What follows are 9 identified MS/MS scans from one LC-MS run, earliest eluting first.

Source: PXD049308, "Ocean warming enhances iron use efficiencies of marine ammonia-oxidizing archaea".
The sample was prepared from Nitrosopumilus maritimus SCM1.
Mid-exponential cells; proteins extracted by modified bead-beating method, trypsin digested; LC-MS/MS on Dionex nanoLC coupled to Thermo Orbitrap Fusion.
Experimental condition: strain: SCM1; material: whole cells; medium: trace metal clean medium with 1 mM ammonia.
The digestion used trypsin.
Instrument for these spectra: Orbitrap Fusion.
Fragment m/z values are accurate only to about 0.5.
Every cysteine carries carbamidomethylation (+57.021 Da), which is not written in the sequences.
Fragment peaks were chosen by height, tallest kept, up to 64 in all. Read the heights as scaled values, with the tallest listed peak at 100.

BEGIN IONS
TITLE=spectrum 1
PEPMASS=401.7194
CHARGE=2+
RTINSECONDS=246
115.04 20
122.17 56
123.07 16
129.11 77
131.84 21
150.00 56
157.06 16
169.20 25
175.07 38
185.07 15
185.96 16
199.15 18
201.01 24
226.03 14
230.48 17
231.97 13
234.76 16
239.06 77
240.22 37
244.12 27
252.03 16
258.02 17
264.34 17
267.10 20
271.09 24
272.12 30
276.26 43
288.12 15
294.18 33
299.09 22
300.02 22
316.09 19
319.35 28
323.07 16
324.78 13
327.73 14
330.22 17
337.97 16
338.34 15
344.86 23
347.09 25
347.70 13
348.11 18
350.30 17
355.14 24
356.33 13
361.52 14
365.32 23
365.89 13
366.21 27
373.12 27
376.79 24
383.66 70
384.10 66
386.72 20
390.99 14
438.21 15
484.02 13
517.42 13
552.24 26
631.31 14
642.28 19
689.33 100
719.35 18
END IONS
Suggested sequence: AAEIAAEK (fairly high, 90%)
Formula: C34H59N9O13
Bond coverage: 3 of 7
Neutral mass: 801.424 Da
Fragment ions: y2 at 276.26, y3 at 347.09, b3 at 272.12, y1-H2O at 129.11, b5-H2O at 438.21, a2 at 115.04, a3 at 244.12

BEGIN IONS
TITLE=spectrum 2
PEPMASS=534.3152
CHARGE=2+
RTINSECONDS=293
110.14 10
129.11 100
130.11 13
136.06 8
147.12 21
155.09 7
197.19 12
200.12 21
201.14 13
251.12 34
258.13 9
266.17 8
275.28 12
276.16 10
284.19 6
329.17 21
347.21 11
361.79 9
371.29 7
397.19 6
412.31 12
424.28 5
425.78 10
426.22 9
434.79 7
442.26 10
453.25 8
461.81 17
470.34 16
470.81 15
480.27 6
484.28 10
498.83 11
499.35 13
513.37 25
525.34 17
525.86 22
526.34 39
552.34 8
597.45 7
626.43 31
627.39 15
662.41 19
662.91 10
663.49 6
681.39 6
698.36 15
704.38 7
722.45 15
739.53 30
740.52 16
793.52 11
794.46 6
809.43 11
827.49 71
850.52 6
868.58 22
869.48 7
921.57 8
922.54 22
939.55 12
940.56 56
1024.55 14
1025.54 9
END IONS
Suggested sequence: QKDVLLSHK (fairly high, 90%)
Formula: C47H82N14O14
Bond coverage: 6 of 8
Neutral mass: 1066.616 Da
Fragment ions: y1 at 147.12, y2 at 284.19, y3 at 371.29, y4 at 484.28, y5 at 597.45, y8 at 939.55, y8^2 at 470.34, y1-H2O at 129.11, y2-H2O at 266.17, y7-H2O at 793.52, y7-H2O^2 at 397.19, y8-NH3 at 922.54, b4-H2O at 453.25, p-H2O^2 at 525.34, H immonium at 110.14

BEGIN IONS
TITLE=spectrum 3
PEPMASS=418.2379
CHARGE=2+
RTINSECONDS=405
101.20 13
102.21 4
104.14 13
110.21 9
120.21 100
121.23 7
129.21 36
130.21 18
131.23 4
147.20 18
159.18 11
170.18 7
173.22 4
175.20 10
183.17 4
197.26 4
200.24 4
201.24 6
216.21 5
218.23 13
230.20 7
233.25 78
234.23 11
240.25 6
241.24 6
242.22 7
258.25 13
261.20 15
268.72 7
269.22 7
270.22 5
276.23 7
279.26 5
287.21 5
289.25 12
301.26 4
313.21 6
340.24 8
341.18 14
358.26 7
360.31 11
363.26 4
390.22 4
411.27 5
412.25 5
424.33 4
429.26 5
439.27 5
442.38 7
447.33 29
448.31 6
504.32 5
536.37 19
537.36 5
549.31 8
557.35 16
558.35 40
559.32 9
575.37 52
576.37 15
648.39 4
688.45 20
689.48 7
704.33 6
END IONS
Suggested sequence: FLQSAAAK (high, 99%)
Formula: C38H62N10O11
Bond coverage: 7 of 7
Neutral mass: 834.461 Da
Fragment ions: y1 at 147.20, y2 at 218.23, y3 at 289.25, y4 at 360.31, y5 at 447.33, y6 at 575.37, y7 at 688.45, b2 at 261.20, y1-H2O at 129.21, y2-H2O at 200.24, y2-NH3 at 201.24, y5-H2O at 429.26, y6-H2O at 557.35, y6-NH3 at 558.35, a2 at 233.25, y6-NH3 M+1 at 559.32, y6 M+1 at 576.37

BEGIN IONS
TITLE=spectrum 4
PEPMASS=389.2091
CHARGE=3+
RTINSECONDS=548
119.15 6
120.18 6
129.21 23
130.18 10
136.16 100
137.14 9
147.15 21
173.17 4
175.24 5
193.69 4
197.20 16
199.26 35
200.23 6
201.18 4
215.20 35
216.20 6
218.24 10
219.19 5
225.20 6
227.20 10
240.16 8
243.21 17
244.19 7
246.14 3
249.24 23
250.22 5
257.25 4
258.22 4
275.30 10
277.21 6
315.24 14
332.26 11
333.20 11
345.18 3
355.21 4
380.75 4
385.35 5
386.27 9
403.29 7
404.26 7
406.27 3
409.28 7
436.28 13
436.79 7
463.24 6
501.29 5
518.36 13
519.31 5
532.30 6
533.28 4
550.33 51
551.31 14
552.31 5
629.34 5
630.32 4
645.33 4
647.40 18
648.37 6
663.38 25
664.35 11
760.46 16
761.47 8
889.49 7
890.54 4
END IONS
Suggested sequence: YLELEDQKK (high, 99%)
Formula: C52H84N12O18
Bond coverage: 7 of 8
Neutral mass: 1164.605 Da
Fragment ions: y1 at 147.15, y2 at 275.30, y3 at 403.29, y4 at 518.36, y5 at 647.40, y6 at 760.46, y6^2 at 380.75, y7 at 889.49, b2 at 277.21, b3 at 406.27, y1-H2O at 129.21, y2-H2O at 257.25, y3-H2O at 385.35, y3-NH3 at 386.27, y5-H2O at 629.34, y5-H2O^2 at 315.24, y7-H2O^2 at 436.28, a2 at 249.24, Y immonium at 136.16, y6 M+1 at 761.47, y7 M+1 at 890.54

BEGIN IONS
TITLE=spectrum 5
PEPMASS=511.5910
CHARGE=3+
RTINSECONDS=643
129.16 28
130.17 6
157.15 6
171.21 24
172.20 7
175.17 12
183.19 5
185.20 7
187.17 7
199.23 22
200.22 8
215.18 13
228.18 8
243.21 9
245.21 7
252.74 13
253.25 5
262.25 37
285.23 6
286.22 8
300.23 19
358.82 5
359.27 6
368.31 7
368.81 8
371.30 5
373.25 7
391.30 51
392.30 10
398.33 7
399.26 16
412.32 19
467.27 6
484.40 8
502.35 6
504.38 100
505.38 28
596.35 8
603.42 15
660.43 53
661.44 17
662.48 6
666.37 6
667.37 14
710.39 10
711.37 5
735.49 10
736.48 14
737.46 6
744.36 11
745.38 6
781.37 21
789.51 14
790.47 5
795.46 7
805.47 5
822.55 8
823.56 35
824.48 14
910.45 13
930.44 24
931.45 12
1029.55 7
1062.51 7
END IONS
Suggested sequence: LNDKDSAEGVIESR (high, 99%)
Formula: C62H105N19O26
Bond coverage: 10 of 13
Neutral mass: 1531.751 Da
Fragment ions: y1 at 175.17, y2 at 262.25, y3 at 391.30, y4 at 504.38, y4^2 at 252.74, y5 at 603.42, y6 at 660.43, y7 at 789.51, y10 at 1062.51, y13^2 at 710.39, b2 at 228.18, b7 at 744.36, b9 at 930.44, b10 at 1029.55, y1-H2O at 157.15, y2-NH3 at 245.21, y3 M+1 at 392.30, y4 M+1 at 505.38, y6 M+1 at 661.44, b7 M+1 at 745.38, y7 M+1 at 790.47, b9 M+1 at 931.45

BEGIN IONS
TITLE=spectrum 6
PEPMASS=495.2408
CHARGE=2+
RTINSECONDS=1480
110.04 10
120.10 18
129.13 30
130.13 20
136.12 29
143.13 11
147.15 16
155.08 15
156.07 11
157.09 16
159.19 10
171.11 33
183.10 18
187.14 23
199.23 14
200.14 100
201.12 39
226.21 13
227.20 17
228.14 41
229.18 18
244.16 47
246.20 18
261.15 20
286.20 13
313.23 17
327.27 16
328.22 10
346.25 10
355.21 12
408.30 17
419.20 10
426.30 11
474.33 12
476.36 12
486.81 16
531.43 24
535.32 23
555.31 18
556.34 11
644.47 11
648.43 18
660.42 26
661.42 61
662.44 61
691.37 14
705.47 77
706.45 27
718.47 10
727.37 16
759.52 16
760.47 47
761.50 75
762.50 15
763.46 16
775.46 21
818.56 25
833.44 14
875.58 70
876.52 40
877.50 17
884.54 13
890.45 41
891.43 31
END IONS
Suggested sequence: VGDYFFNK (fairly high, 90%)
Formula: C48H64N10O13
Bond coverage: 7 of 7
Neutral mass: 988.467 Da
Fragment ions: y1 at 147.15, y2 at 261.15, y3 at 408.30, y4 at 555.31, y5 at 718.47, y6 at 833.44, y7 at 890.45, b2 at 157.09, a2 at 129.13, a3 at 244.16, F immonium at 120.10, Y immonium at 136.12

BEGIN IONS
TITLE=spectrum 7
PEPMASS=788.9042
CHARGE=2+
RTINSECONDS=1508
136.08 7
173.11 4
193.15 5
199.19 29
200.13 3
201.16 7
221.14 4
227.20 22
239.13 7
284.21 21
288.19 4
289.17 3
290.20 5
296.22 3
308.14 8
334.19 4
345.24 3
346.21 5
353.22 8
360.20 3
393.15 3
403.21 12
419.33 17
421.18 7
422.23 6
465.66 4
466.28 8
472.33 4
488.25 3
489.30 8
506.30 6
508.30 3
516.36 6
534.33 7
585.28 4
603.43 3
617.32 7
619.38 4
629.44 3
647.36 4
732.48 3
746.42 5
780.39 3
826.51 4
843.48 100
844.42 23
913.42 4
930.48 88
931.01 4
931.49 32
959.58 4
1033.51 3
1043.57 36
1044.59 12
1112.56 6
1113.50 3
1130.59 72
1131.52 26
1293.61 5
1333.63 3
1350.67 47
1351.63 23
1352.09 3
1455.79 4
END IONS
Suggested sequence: ILGYSLSPEQEANR (high, 99%)
Formula: C68H109N19O24
Bond coverage: 12 of 13
Neutral mass: 1575.794 Da
Fragment ions: y2 at 289.17, y3 at 360.20, y4 at 489.30, y5 at 617.32, y6 at 746.42, y7 at 843.48, y8 at 930.48, y9 at 1043.57, y10 at 1130.59, y11 at 1293.61, y12 at 1350.67, y13^2 at 732.48, b2 at 227.20, b3 at 284.21, b5 at 534.33, y4-NH3 at 472.33, y7-NH3 at 826.51, y8-NH3 at 913.42, y10-H2O at 1112.56, y12-NH3 at 1333.63, b5-H2O at 516.36, b6-H2O at 629.44, a2 at 199.19, a4 at 419.33, a5 at 506.30, a6 at 619.38, Y immonium at 136.08, y7 M+1 at 844.42, y9 M+1 at 1044.59, y10 M+1 at 1131.52, y12 M+1 at 1351.63

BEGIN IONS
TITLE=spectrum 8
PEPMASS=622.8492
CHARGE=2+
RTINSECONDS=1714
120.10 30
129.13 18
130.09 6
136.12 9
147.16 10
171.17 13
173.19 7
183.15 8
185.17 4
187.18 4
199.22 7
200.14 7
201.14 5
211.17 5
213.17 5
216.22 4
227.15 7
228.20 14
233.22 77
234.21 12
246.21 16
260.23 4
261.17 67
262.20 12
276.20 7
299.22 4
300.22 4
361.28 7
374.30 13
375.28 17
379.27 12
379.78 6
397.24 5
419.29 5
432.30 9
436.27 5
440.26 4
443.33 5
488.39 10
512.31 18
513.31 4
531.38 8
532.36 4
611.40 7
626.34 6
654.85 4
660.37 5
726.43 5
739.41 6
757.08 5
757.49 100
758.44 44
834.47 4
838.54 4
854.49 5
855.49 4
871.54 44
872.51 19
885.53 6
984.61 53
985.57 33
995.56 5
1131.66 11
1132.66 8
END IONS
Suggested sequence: IFLNPEVADVK (high, 99%)
Formula: C58H93N13O17
Bond coverage: 10 of 10
Neutral mass: 1243.684 Da
Fragment ions: y1 at 147.16, y2 at 246.21, y3 at 361.28, y4 at 432.30, y5 at 531.38, y6 at 660.37, y7 at 757.49, y7^2 at 379.27, y8 at 871.54, y8^2 at 436.27, y9 at 984.61, y10 at 1131.66, b2 at 261.17, b3 at 374.30, b4 at 488.39, y1-H2O at 129.13, y2-H2O at 228.20, y7-H2O at 739.41, y8-NH3 at 854.49, a2 at 233.22, F immonium at 120.10, y7 M+1 at 758.44, y8 M+1 at 872.51, y9 M+1 at 985.57, y10 M+1 at 1132.66

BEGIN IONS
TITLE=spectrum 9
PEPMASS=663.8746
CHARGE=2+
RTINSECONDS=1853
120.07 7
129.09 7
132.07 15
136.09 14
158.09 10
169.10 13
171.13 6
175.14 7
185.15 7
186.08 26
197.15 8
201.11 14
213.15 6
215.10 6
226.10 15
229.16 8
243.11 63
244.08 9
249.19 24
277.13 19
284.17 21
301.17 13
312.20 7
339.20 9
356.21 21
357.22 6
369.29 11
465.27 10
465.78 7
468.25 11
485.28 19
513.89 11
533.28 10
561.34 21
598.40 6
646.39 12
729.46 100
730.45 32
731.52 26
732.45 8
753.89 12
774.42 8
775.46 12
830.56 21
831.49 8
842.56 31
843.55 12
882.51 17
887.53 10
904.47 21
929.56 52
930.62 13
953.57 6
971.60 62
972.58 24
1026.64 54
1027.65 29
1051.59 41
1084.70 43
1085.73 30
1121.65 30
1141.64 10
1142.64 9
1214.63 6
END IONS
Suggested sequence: NQIEIPSIVTGR (fairly high, 90%)
Formula: C57H99N17O19
Bond coverage: 5 of 11
Neutral mass: 1325.735 Da
Fragment ions: y1 at 175.14, y7 at 729.46, y8 at 842.56, y9 at 971.60, y10 at 1084.70, b2 at 243.11, b3 at 356.21, b4 at 485.28, b5 at 598.40, y1-NH3 at 158.09, y9-H2O at 953.57, b2-NH3 at 226.10, b3-NH3 at 339.20, b4-NH3 at 468.25, b3 M+1 at 357.22, y7 M+1 at 730.45, y8 M+1 at 843.55, y9 M+1 at 972.58, y10 M+1 at 1085.73